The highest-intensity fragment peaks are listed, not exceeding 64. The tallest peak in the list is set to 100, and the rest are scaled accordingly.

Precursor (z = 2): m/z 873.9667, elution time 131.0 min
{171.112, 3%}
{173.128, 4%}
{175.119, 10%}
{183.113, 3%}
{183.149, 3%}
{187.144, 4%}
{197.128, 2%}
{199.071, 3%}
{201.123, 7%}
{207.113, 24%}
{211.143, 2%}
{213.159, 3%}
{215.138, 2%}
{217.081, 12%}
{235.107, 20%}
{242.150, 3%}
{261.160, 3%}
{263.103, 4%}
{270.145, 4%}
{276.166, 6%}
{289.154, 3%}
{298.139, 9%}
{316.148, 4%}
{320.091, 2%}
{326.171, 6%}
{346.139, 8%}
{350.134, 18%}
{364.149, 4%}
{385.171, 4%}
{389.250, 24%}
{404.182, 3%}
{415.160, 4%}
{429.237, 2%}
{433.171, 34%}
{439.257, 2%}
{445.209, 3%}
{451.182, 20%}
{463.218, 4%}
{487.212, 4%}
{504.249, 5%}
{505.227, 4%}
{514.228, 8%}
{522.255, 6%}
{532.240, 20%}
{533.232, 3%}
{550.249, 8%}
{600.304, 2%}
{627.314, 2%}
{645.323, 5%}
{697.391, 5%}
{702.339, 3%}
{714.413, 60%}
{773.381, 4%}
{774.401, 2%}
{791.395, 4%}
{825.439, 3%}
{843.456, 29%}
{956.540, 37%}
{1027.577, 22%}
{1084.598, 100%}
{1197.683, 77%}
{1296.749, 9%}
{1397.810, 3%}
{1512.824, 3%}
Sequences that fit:
1) SFDTVLGALEPLDITR | 99%
Calculated monoisotopic mass: 1745.9200 Da; Mass error: -0.6 ppm; Intensity explained: 92%; Bond coverage: 12 of 15; Species: Ruegeria pomeroyi; Measured neutral mass: 1745.919 Da; Order not shown by the fragments: S1-F2, P11-D13
What each peak is: y1 (175.12), y2 (276.17), y3 (389.25), y6 (714.41), y7 (843.46), y8 (956.54), y9 (1027.58), y10 (1084.60), y11 (1197.68), y12 (1296.75), y13 (1397.81), y14 (1512.82), b2 (235.11), b3 (350.13), b4 (451.18), b5 (550.25), b8 (791.40), y6-NH3 (697.39), y7-H2O (825.44), b4-H2O (433.17), b5-H2O (532.24), b6-H2O (645.32), b7-H2O (702.34), b8-H2O (773.38), a2 (207.11), a5 (522.26), internal LG (171.11), internal TV-CO (173.13), internal TV-H2O (183.11), internal PL-CO (183.15), internal IT-CO (187.14), internal IT-H2O (197.13), internal DT-H2O (199.07), internal TV (201.12), internal PL (211.14), internal VL (213.16), internal IT (215.14), internal DT (217.08), internal LGA (242.15), internal FD (263.10), internal DTV-H2O (298.14), internal DTV (316.15), internal PLD (326.17), internal FDT-H2O (346.14), internal FDT (364.15), internal DTVL (429.24), internal PLDI (439.26), internal FDTV (463.22)

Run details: The study covers Alteromonas macleodii and Ruegeria pomeroyi DSS-3. Recorded for this sample: strain: DSS-3; material: cells; medium: glucose + acetate. Digestion enzyme: trypsin. Acquisition was done on Orbitrap Fusion.